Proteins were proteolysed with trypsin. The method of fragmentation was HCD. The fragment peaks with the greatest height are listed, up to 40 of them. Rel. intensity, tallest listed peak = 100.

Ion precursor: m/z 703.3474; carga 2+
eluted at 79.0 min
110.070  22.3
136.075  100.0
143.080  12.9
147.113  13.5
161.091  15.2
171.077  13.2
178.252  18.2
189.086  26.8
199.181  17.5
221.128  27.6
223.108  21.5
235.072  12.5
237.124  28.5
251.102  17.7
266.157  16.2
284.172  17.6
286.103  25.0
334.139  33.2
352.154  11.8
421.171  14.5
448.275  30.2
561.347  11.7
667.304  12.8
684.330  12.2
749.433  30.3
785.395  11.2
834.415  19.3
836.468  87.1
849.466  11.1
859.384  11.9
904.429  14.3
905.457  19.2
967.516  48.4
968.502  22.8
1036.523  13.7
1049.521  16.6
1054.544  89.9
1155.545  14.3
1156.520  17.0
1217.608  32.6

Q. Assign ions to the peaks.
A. immonium Y (136.075), y10 (1054.544), y8 (836.468), y9 (967.516), b3-18 (334.139), y11 (1217.608), y7 (749.433), y4 (448.275), b2 (189.086), internal-YS-28 (223.108), internal-YS (251.102), a2 (161.091), b4-18 (421.171), y10-18 (1036.523), y1 (147.113), b2-18 (171.077), b3 (352.154)

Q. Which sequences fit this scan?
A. {"STYSMSSTLSLTK": "99%"}

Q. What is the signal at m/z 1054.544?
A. The peak at m/z 1054.544 belongs to y10, i.e. the last 10 residues (SMSSTLSLTK), charge 1+.